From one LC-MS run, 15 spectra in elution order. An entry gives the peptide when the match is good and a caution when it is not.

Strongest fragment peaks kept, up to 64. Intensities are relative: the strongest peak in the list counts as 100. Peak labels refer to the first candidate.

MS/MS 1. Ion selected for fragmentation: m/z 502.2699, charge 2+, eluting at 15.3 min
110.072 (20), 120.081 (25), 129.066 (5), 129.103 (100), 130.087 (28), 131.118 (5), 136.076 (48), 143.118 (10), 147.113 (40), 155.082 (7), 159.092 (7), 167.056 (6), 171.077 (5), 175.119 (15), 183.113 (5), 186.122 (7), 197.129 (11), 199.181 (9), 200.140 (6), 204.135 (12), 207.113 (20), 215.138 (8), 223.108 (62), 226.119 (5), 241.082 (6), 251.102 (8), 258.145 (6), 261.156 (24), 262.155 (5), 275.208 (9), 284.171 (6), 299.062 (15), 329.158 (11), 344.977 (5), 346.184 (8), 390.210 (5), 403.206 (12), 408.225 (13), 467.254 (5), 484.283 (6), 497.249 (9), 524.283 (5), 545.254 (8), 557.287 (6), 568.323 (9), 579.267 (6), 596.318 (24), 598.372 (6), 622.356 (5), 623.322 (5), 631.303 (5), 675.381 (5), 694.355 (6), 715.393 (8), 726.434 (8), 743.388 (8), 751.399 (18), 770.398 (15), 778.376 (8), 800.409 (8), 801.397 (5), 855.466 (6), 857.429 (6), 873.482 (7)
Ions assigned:
- 120.081: imm. F
- 129.103: y1-H2O+
- 130.087: y1-NH3+
- 147.113: y1+
- 204.135: y2+
- 261.156: y3+
- 329.158: b2+
- 408.225: y4+
- 497.249: b4+
- 568.323: a5+
- 596.318: b5+
- 675.381: y7+
- 715.393: a6+
- 743.388: b6+
- 800.409: b7+
- 857.429: b8+
Top candidate: (cam)-RDPAVFGGK, 55%; else RD(cam)PAVFGGK, 15%
These differ only in where the modification sits.

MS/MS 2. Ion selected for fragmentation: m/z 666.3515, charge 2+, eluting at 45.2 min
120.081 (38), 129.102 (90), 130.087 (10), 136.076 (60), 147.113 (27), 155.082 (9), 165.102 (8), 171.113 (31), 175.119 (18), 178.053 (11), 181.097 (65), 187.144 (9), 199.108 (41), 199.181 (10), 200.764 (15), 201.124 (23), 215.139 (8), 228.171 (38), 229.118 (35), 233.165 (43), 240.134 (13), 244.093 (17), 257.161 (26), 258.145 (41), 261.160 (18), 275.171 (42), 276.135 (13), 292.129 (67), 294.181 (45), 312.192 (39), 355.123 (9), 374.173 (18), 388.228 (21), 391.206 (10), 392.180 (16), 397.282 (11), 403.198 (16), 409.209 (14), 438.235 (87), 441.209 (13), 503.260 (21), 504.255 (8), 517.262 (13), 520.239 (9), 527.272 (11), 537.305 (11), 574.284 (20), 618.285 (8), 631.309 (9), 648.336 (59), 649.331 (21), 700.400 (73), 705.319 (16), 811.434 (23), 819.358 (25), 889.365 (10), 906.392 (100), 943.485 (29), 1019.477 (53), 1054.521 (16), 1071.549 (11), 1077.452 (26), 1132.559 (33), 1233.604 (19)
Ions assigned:
- 120.081: imm. F
- 129.102: y1-H2O+
- 130.087: y1-NH3+
- 147.113: y1+
- 233.165: a2+
- 257.161: y2-H2O+
- 258.145: y2-NH3+
- 261.160: b2+
- 275.171: y2+
- 441.209: internal QPSQ
- 527.272: y9-H2O++
- 700.400: y6+
- 811.434: y7-NH3+
- 943.485: y8+
- 1054.521: y9-NH3+
- 1071.549: y9+
Top candidate: IFQDQPSQLQK, 35%; else IFQDQPSQQLK, 35%
These differ by one swap of neighbours.

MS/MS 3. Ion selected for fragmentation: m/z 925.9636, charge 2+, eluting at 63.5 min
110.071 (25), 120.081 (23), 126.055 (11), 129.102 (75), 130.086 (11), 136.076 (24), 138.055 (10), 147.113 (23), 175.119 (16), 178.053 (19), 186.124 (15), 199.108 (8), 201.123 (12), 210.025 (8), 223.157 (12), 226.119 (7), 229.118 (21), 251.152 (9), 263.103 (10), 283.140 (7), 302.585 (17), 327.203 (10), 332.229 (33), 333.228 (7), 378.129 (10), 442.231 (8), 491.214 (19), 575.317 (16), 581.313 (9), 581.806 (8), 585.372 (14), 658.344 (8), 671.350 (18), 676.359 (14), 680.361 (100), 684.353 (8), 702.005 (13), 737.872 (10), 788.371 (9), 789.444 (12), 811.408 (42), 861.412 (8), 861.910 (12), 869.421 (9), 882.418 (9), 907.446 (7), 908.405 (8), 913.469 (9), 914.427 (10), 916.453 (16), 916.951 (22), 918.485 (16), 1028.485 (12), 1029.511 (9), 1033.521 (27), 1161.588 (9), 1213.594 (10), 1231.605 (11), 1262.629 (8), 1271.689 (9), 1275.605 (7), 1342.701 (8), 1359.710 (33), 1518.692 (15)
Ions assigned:
- 120.081: imm. F
- 129.102: y1-H2O+
- 130.086: y1-NH3+
- 147.113: y1+
- 186.124: internal GK
- 199.108: internal PT
- 201.123: a2+
- 229.118: b2+
- 263.103: internal DF
- 327.203: internal PTK
- 332.229: y3+
- 378.129: internal DFD
- 442.231: internal DPTK
- 491.214: b4+
- 575.317: y6+
- 581.313: y11++
- 658.344: y7-H2O+
- 671.350: y13-H2O++
- 676.359: y7+
- 680.361: y13++
- 684.353: internal PTKDEL
- 737.872: y14++
- 788.371: b15++
- 789.444: y8+
- 811.408: y15++
- 914.427: b8-H2O+
- 916.453: prec-H2O++
- 916.951: prec-NH3++
- 918.485: y9+
- 1033.521: y10+
- 1275.605: b11+
- 1342.701: y13-NH3+
- 1359.710: y13+
- 1518.692: b14+
Top candidate: LDFDPTKDELTGADGKK with an M+1 precursor, 99%
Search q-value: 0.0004
Protein match: Citrate hydro-lyase (GEV33_003536, A0A8J6HPP6)

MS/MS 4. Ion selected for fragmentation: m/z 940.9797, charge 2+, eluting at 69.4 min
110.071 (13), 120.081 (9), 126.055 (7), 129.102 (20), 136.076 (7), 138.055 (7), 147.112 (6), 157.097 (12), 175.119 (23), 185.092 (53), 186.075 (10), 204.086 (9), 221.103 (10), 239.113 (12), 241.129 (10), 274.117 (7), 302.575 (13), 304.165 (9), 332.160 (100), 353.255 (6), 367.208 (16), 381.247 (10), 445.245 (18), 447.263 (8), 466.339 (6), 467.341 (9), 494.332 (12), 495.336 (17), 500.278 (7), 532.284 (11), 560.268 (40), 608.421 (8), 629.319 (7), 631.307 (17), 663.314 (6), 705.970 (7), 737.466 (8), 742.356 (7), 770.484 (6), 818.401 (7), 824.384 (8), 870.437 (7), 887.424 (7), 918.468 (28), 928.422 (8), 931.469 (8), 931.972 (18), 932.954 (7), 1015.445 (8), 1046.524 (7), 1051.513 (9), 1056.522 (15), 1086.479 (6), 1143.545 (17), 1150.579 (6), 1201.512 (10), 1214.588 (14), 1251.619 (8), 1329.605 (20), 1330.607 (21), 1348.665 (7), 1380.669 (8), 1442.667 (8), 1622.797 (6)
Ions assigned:
- 136.076: imm. Y
- 175.119: y1+
- 241.129: b2-NH3+
- 500.278: b4+
- 532.284: y4+
- 629.319: b5+
- 824.384: y6+
- 931.469: prec-H2O++
- 931.972: prec-NH3++
- 1051.513: y8+
- 1150.579: y9+
- 1251.619: y10+
- 1348.665: b11+
- 1380.669: y11+
- 1622.797: y13+
Top candidate: TRLEETVNLYEQTQR with an M+1 precursor, 99%
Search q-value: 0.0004
Protein match: Myosin tail domain-containing protein (GEV33_012127, A0A8J6L999)

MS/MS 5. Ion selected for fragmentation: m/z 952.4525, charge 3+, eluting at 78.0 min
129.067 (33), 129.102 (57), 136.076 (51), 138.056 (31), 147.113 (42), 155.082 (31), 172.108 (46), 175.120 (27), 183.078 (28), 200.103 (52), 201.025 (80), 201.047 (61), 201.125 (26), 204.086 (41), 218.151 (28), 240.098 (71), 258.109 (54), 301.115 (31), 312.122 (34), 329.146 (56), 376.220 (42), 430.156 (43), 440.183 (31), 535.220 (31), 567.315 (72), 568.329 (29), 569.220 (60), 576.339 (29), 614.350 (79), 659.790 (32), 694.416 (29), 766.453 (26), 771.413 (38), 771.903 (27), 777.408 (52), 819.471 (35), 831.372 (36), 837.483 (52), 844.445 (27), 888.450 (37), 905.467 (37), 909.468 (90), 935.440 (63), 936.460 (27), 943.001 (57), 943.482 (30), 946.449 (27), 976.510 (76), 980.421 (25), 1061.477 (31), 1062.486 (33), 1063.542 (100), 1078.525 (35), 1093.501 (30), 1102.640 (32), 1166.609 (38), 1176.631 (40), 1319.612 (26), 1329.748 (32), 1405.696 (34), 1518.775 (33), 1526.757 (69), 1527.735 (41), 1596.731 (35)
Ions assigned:
- 129.102: y1-H2O+
- 147.113: y1+
- 172.108: a2+
- 183.078: b2-NH3+
- 200.103: b2+
- 201.125: y2-NH3+
- 218.151: y2+
- 312.122: b3-NH3+
- 329.146: b3+
- 376.220: y4+
- 440.183: b4-NH3+
- 569.220: b5-NH3+
- 576.339: y6+
- 659.790: b12-H2O++
- 777.408: y8+
- 831.372: b15-NH3++
- 888.450: y17++
- 905.467: y9+
- 946.449: prec-NH3+++
- 976.510: y10+
- 1061.477: b10-H2O+
- 1062.486: b10-H2O+ isotope
- 1063.542: y11+
- 1078.525: y21++
- 1176.631: y12+
- 1319.612: y25-NH3++
- 1405.696: y14+
- 1518.775: y15+
Top candidate: QAEQELGDAHEQLNDLSAQNSSLSAAK with an M+1 precursor, 98%
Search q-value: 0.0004
Protein match: Myosin heavy chain, muscle (GEV33_005107, A0A8J6HQ90)

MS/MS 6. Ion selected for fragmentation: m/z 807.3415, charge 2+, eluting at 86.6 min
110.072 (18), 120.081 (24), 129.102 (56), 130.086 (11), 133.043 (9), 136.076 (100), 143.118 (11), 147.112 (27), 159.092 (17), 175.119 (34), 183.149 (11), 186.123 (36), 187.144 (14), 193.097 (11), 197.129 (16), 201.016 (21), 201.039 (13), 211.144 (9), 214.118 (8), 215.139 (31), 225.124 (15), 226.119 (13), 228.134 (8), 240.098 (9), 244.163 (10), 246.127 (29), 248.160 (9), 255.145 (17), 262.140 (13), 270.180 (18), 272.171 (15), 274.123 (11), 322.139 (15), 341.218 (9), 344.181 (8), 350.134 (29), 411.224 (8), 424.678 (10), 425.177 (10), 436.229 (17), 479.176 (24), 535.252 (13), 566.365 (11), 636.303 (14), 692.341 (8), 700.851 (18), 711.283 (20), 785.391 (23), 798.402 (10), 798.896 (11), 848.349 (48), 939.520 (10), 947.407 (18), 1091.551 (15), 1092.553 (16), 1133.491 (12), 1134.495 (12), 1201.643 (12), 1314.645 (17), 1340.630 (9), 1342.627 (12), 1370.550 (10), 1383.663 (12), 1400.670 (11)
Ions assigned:
- 120.081: imm. F
- 129.102: y1-H2O+
- 130.086: y1-NH3+
- 147.112: y1+
- 159.092: imm. W
- 215.139: a2+
- 225.124: b2-H2O+
- 262.140: y2+
- 535.252: y4+
- 636.303: y5+
- 1370.550: y12+
Top candidate: ELGDGDENFTSWDK with an M+1 precursor, 90%
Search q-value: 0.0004
Protein match: Uncharacterized protein (GEV33_014079, A0A8J6H6N3)

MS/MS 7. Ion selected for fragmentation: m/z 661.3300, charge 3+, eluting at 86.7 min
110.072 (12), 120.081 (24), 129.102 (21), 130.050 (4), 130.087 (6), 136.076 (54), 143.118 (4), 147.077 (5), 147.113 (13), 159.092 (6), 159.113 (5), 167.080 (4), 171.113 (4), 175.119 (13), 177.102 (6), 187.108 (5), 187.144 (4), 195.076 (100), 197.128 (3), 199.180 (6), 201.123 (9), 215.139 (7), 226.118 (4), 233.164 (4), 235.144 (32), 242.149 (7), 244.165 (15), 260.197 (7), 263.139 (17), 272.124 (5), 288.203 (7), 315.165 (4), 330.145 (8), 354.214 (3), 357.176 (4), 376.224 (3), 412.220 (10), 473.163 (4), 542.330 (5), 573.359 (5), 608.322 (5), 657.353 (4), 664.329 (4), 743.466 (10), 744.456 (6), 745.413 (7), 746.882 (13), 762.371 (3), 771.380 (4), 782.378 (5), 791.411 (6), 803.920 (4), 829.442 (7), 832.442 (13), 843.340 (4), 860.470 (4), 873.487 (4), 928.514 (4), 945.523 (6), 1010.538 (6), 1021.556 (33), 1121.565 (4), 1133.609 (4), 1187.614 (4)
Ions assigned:
- 129.102: y1-H2O+
- 130.087: y1-NH3+
- 147.113: y1+
- 260.197: y2+
- 745.413: y7+
- 832.442: y8+
- 945.523: y9+
- 1133.609: y11+
Top candidate: EM(ox)EQKVSSTLSGLEGELK with an M+1 precursor, 85%
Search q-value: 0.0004

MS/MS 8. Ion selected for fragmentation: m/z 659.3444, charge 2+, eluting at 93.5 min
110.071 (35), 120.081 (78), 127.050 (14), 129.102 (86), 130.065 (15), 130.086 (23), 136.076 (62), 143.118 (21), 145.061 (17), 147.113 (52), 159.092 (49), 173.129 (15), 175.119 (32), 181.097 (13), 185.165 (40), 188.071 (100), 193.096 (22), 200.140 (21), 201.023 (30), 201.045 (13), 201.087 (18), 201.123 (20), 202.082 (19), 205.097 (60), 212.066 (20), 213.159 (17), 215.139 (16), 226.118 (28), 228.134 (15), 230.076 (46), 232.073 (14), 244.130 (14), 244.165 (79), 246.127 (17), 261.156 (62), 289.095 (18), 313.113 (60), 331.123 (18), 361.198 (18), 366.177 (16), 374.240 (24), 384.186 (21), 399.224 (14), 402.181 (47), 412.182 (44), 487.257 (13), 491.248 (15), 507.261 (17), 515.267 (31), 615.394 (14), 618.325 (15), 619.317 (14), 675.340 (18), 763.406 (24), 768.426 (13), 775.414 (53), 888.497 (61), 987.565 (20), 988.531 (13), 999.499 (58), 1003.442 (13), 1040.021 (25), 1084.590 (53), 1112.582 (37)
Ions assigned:
- 129.102: y1-H2O+
- 130.086: y1-NH3+
- 145.061: a1+
- 147.113: y1+
- 202.082: a2+
- 212.066: b2-H2O+
- 230.076: b2+
- 244.130: y2-NH3+
- 261.156: y2+
- 313.113: b3-H2O+
- 331.123: b3+
- 374.240: y3+
- 402.181: internal LC(cam)Q
- 412.182: b4-H2O+
- 515.267: internal LC(cam)QL
- 775.414: y6+
- 888.497: y7+
- 987.565: y8+
Top candidate: (cam)-DGTVLC(cam)QLINK, 50%; else D(cam)GTVLC(cam)QLINK, 20%
These differ only in where the modification sits.

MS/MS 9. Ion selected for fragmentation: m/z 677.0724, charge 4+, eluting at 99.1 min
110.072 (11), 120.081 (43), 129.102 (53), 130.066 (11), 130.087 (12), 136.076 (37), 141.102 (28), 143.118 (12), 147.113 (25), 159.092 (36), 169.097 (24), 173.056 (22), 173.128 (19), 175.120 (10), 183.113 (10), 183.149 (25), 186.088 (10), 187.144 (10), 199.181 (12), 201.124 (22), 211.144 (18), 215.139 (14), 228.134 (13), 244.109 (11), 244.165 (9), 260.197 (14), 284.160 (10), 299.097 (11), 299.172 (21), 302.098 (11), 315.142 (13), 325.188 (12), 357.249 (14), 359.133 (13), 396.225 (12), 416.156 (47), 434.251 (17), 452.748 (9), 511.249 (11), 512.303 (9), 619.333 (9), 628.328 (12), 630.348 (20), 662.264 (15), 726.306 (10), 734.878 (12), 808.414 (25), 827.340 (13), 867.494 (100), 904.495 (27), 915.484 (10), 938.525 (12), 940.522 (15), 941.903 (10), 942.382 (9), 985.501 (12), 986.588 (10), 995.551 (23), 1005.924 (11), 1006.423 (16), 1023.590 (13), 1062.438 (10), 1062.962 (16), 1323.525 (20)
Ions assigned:
- 110.072: imm. H
- 129.102: y1-H2O+
- 130.087: y1-NH3+
- 136.076: imm. Y
- 141.102: a2+
- 147.113: y1+
- 169.097: b2+
- 260.197: y2+
- 299.172: internal LNA
- 325.188: internal PLN
- 396.225: b4+
- 628.328: y5+
- 662.264: y10++
- 726.306: y11++
- 827.340: y13++
- 1005.924: y16++
- 1006.423: y16++ isotope
- 1323.525: y10+
Top candidate: APLNAIIEDLSDKPC(cam)YC(cam)DHAC(cam)LK with an M+2 precursor, 90%
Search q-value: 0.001
Protein match: SMB domain-containing protein (GEV33_012998, A0A8J6H9P3)

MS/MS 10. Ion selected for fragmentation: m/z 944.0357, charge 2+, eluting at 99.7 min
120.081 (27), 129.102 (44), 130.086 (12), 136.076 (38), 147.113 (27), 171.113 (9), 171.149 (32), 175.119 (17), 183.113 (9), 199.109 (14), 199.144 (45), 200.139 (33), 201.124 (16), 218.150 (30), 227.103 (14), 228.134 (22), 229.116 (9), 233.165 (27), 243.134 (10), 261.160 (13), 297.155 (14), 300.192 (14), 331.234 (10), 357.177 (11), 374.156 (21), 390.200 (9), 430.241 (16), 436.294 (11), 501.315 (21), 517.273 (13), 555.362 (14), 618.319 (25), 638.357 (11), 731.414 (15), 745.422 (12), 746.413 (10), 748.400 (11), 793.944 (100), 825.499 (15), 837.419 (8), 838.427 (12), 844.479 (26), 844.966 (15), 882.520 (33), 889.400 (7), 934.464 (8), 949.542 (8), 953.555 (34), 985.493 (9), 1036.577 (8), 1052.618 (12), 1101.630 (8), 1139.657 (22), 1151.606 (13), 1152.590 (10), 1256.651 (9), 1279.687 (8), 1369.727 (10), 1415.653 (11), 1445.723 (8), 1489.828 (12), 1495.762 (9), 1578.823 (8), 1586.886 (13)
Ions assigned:
- 129.102: y1-H2O+
- 130.086: y1-NH3+
- 136.076: imm. Y
- 147.113: y1+
- 171.149: a2+
- 199.144: b2+
- 200.139: y2-H2O+
- 201.124: y2-NH3+
- 218.150: y2+
- 300.192: b3+
- 331.234: y3+
- 436.294: internal PPLK
- 638.357: y6+
- 745.422: y14++
- 793.944: y15++
- 844.479: y16++
- 1036.577: y10+
- 1151.606: y11+
- 1279.687: y12+
- 1489.828: y14+
- 1586.886: y15+
Top candidate: VVTPPLKDLEGVGSYIAK with an M+1 precursor, 99%
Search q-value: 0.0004
Protein match: Integral membrane protein 2 (GEV33_005696, A0A8J6HLY7)

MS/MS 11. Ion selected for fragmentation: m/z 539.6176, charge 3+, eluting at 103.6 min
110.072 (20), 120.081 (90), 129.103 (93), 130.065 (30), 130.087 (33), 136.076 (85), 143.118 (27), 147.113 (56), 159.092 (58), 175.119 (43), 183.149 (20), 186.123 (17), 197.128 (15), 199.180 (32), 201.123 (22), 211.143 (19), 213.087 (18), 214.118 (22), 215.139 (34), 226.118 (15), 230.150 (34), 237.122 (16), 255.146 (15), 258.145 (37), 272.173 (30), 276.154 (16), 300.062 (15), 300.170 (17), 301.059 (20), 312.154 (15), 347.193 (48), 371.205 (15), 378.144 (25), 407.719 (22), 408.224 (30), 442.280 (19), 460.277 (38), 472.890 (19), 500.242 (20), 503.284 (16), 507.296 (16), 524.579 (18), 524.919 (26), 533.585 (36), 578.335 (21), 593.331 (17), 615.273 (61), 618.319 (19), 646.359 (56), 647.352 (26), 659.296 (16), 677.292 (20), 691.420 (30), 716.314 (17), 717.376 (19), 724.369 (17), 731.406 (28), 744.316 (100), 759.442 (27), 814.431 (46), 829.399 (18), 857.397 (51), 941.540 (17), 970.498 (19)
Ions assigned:
- 129.103: y1-H2O+
- 130.087: y1-NH3+
- 147.113: y1+
- 159.092: imm. W
- 258.145: y2-H2O+
- 276.154: y2+
- 347.193: y3+
- 371.205: b3+
- 460.277: y4+
- 500.242: b4+
- 615.273: b5+
- 646.359: y5+
- 744.316: b6+
- 759.442: y6+
- 829.399: a7+
- 857.397: b7+
- 970.498: b8+
Top candidate: RDVEDELLWIAEK with an M+1 precursor, 99%
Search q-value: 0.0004
Protein match: Spectrin beta chain, non-erythrocytic 2 (GEV33_002989, A0A8J6LI77)

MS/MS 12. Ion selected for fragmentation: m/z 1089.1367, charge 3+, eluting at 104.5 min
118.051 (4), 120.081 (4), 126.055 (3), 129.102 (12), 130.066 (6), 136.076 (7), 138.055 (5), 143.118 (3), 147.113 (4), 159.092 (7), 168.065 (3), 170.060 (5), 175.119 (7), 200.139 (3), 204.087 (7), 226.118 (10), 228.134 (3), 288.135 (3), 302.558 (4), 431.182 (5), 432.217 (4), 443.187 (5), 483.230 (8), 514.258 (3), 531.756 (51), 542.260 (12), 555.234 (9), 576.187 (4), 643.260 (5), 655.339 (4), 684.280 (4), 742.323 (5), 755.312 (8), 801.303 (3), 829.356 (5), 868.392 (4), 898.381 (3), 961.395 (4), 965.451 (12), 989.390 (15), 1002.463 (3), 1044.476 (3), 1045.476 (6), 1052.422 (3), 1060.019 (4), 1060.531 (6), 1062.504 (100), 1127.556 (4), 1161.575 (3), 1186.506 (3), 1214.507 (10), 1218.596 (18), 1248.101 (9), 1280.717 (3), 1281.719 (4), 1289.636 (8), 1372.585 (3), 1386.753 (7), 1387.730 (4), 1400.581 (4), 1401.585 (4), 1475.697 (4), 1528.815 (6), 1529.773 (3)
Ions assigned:
- 136.076: imm. Y
- 159.092: imm. W
- 175.119: y1+
- 226.118: internal PQ
- 228.134: internal AGV
- 431.182: b3+
- 483.230: y8++
- 531.756: y9++
- 555.234: y4+
- 643.260: b5+
- 684.280: y5+
- 742.323: b6+
- 755.312: y6+
- 829.356: b7+
- 868.392: y7+
- 961.395: a8+
- 965.451: y8+
- 989.390: b8+
- 1045.476: y9-NH3+
- 1052.422: b18++
- 1062.504: y9+
- 1161.575: y10+
- 1186.506: a10+
- 1214.507: b10+
- 1218.596: y11+
- 1289.636: y12+
- 1372.585: a11+
- 1400.581: b11+
- 1401.585: b11+ isotope
- 1475.697: y13+
Top candidate: C(cam)NRPDVSC(cam)PQWGC(cam)GDWAGVPPLAEGC(cam)YR with an M+1 precursor, 99%
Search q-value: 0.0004
Protein match: VWFC domain-containing protein (GEV33_008239, A0A8J6LBP4)

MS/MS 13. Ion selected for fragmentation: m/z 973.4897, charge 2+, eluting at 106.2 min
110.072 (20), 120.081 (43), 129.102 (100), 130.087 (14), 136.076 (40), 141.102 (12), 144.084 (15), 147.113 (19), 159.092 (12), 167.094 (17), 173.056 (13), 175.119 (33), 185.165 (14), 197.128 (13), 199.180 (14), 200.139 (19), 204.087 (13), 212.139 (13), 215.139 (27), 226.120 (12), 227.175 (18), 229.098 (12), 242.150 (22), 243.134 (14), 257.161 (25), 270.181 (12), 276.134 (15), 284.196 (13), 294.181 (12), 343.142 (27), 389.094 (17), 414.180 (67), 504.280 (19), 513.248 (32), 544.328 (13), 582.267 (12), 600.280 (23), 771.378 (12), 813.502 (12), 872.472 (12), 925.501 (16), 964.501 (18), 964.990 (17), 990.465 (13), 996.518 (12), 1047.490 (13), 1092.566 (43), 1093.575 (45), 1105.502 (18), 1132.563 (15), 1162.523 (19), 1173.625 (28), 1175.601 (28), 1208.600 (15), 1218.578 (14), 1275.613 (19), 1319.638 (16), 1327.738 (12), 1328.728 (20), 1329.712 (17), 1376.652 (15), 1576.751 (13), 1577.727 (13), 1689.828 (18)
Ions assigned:
- 175.119: y1+
- 257.161: b2+
- 504.280: y4+
- 964.501: prec-H2O++
- 964.990: prec-NH3++
- 990.465: y8+
- 1105.502: y9+
- 1218.578: y10+
- 1319.638: y11+
- 1576.751: y13+
- 1689.828: y14+
Top candidate: (cam)-AKLEQTLDELEDSLER, 50%; else AK(cam)LEQTLDELEDSLER, 15%
These differ only in where the modification sits.

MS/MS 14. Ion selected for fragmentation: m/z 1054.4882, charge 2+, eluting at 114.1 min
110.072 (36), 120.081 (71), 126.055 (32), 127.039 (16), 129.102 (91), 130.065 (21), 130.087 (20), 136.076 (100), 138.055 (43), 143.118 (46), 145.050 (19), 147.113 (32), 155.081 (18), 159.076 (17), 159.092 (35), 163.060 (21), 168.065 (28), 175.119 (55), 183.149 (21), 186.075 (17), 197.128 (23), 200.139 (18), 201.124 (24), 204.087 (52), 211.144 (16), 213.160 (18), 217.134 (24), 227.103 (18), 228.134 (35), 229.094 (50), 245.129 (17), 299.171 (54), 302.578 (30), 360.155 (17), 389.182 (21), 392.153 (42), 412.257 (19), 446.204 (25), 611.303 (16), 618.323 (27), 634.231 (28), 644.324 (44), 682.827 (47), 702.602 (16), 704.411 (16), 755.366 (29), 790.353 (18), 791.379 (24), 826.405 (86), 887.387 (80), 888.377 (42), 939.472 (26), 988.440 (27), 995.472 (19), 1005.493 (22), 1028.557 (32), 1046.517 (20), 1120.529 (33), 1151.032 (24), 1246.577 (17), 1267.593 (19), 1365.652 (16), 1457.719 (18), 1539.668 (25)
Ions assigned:
- 120.081: imm. F
- 129.102: y1-H2O+
- 130.087: y1-NH3+
- 136.076: imm. Y
- 147.113: y1+
- 634.231: b5-NH3+
- 644.324: y6+
- 791.379: y7+
- 995.472: y9+
Top candidate: QMNNYVVFDGFFPSSPEK with an M+2 precursor, 50%

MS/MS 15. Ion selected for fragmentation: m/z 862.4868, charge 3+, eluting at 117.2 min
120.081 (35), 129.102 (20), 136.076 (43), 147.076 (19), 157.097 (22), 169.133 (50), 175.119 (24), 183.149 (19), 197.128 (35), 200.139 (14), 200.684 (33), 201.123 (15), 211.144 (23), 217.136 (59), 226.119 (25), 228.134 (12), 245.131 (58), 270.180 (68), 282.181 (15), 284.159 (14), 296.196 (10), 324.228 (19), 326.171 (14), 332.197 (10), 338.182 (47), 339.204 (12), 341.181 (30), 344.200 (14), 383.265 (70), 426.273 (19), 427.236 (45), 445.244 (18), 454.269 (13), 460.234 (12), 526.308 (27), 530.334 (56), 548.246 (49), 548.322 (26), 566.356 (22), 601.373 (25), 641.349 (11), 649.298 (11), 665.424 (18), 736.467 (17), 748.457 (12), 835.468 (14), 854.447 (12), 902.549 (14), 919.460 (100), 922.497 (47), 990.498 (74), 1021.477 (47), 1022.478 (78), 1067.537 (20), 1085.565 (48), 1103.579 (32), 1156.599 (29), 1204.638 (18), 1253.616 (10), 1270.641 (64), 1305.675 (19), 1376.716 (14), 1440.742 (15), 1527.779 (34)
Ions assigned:
- 136.076: imm. Y
- 175.119: y1+
- 217.136: a2+
- 245.131: b2+
- 282.181: internal IAP
- 324.228: internal PIL
- 338.182: y2+
- 339.204: internal PQL
- 344.200: b3+
- 427.236: b4-H2O+
- 445.244: b4+
- 460.234: y7++
- 526.308: b5-H2O+
- 566.356: internal PILLE
- 665.424: internal PILLEV
- 919.460: y7+
- 990.498: y8+
- 1085.565: y9-H2O+
- 1103.579: y9+
- 1204.638: y10+
- 1305.675: y11+
- 1376.716: y12+
Top candidate: MIVTVPILLEVATTIAPQLQDYR with an M+1 precursor, 99%
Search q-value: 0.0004
Protein match: AMP-dependent synthetase/ligase domain-containing protein (GEV33_008988, A0A8J6LB33)

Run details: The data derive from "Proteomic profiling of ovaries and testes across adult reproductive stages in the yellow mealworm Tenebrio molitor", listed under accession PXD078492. This one is from Tenebrio molitor. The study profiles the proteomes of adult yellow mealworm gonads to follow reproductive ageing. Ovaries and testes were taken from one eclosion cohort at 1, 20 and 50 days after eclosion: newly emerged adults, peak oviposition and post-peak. Gonad proteins digested to peptides; EASY-nLC 1200 with C18 trap and 15 cm analytical column, 120-min gradient, Q Exactive HF, data-dependent acquisition. Proteins were subjected to digestion with trypsin. For these measurements the instrument was Q Exactive HF and fragmentation was done by HCD.